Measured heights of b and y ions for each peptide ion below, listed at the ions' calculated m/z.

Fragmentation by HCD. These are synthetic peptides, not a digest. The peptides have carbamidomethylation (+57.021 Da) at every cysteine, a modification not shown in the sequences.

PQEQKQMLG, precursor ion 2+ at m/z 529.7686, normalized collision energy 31
[189.123,43] = y2+ / [226.119,100] = b2+ / [320.164,7] = y3+ / [355.161,32] = b3+ / [370.190,18] = b6++ / [435.711,66] = b7++ /
[483.220,34] = b4+ / [492.253,39] = b8++ / [576.317,18] = y5+ / [611.315,31] = b5+ / [704.376,17] = y6+ / [739.373,31] = b6+ /
[833.419,36] = y7+ / [870.414,38] = b7+ / [961.477,15] = y8+

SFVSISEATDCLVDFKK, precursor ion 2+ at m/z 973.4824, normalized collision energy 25
[147.113,5] = y1+ / [235.108,42] = b2+ / [275.208,19] = y2+ / [334.176,27] = b3+ / [421.208,27] = b4+ / [422.276,33] = y3+ /
[534.292,9] = b5+ / [537.303,35] = y4+ / [621.324,10] = b6+ / [636.372,13] = y5+ / [706.840,11] = y12++ / [763.382,4] = y13++ /
[806.898,54] = y14++ / [856.432,36] = y15++ / [909.486,32] = y7+ / [929.966,3] = y16++ / [1024.513,16] = y8+ / [1037.479,10] = b10+ /
[1125.561,30] = y9+ / [1196.598,40] = y10+ / [1325.641,29] = y11+ / [1412.673,100] = y12+ / [1524.689,4] = b14+ / [1612.789,17] = y14+

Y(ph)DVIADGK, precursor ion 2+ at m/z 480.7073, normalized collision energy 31
[147.113,13] = y1+ / [204.134,69] = y2+ / [319.161,41] = y3+ / [359.064,43] = b2+ / [390.198,100] = y4+ / [458.132,17] = b3+ /
[503.282,73] = y5+ / [602.351,39] = y6+ / [717.378,14] = y7+

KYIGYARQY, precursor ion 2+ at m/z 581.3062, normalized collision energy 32
[292.166,7] = b2+ / [405.250,6] = b3+ / [462.271,1] = b4+ / [466.241,2] = y3+ / [490.769,1] = b8++ / [537.278,7] = y4+ /
[700.341,9] = y5+ / [757.363,72] = y6+ / [870.447,100] = y7+ / [1033.510,68] = y8+